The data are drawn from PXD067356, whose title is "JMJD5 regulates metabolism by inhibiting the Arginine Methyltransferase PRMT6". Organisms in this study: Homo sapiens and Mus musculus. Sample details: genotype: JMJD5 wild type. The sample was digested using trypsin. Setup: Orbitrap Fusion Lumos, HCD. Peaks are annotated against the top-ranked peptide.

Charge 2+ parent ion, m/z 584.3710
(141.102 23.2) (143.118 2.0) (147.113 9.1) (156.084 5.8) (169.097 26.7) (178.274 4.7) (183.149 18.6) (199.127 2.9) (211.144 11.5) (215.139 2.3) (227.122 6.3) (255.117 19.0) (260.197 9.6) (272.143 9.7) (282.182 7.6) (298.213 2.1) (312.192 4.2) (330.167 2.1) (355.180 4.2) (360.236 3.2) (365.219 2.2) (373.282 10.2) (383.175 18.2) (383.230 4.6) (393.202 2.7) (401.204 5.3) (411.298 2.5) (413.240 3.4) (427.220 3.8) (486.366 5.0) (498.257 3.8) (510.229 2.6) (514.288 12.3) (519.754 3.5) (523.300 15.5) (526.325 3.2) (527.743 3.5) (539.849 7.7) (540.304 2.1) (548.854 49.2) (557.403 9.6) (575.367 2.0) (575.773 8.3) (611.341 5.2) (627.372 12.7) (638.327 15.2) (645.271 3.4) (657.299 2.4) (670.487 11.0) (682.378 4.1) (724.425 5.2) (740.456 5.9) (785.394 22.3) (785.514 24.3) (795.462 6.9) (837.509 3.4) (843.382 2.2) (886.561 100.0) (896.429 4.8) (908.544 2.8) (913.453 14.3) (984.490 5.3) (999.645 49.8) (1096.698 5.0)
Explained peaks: 886.561 y8, 999.645 y9, 548.854 y10++, 169.097 b2, 785.514 y7, 141.102 a2, 183.149 PI-CO internal, 211.144 PI internal, 670.487 y6, 373.282 y3, 260.197 y2, 557.403 y5, 147.113 y1, 539.849 y10-H2O++, 282.182 b3, 795.462 b8, 401.204 TDIA internal, 611.341 b6, 486.366 y4, 1096.698 y10, 383.230 b4, 312.192 PIT internal, 682.378 b7, 427.220 PITD internal, 498.257 b5, 413.240 DIAI internal, 908.544 b9, 411.298 IAII internal, 215.139 IT internal, 365.219 b4-H2O, 540.304 PITDI internal, 298.213 IAI internal, 330.167 ITD internal, 575.367 precursor-H2O++
Shortlist:
  APITDIAIIIK	firm, 99%
PTMs: none; Formula: C55H98N12O15; Calculated monoisotopic mass: 1166.7275 Da; Error: -0.0 ppm; Backbone bonds with an ion: 10 of 10; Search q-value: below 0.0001; Neutral mass: 1166.727 Da